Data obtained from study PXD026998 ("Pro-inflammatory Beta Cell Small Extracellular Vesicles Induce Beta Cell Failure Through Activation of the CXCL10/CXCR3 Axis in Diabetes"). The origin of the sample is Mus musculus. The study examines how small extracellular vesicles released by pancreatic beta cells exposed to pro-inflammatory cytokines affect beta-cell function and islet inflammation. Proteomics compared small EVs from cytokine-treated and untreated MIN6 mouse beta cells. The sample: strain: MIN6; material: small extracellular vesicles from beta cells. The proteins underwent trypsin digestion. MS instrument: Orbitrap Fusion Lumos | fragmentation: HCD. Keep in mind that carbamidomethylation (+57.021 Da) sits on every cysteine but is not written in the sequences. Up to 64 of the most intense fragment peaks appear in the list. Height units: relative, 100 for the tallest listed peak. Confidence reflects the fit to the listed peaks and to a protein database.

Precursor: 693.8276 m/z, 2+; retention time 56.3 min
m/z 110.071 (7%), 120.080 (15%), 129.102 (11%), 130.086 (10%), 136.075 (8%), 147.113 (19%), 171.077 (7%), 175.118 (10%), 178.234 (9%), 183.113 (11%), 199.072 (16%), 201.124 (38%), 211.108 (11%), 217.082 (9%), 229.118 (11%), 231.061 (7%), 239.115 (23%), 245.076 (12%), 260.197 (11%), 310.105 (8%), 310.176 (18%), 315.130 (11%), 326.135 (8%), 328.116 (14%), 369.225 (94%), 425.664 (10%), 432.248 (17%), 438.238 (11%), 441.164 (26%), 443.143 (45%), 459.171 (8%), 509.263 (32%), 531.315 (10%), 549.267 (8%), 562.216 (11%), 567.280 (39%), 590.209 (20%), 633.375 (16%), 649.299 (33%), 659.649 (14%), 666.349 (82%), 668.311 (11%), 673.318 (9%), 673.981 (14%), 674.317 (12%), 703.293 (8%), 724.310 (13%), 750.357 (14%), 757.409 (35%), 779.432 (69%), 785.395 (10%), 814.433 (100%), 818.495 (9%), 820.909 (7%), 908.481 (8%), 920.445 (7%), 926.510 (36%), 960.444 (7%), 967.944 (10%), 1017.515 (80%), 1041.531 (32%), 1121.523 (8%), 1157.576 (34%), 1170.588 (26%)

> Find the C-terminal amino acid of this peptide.
Lysine, symbol K.

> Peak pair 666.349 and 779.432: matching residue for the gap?
Observed 113.083, residue mass 113.084, matched to leucine or isoleucine (L/I).

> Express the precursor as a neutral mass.
Using (m/z − 1.00728) × 2, the mass is 1385.641 Da.

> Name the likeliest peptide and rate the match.
ESEDFIVEQYK
Reliability: 99%

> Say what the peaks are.
147.113 [y1+]; 310.176 [y2+]; 438.238 [y3+]; 567.280 [y4+]; 666.349 [y5+]; 779.432 [y6+]; 926.510 [y7+]; 1041.531 [y8+]; 1170.588 [y9+]; 217.082 [b2+]; 129.102 [y1-H2O+]; 130.086 [y1-NH3+]; 549.267 [y4-H2O+]; 908.481 [y7-H2O+]; 199.072 [b2-H2O+]; 328.116 [b3-H2O+]; 443.143 [b4-H2O+]; 590.209 [b5-H2O+]; 703.293 [b6-H2O+]; 120.080 [F immonium]; 136.075 [Y immonium]
Probable co-eluting peptide: THQKPIIQSEYGADAIPGIHEDPPR, 4+, precursor 693.11. Ions: 175.118 [y1+]; 239.115 [b2+]; 369.225 [y3+]; 750.357 [y6+]; 818.495 [b7+]; 1017.515 [y9+]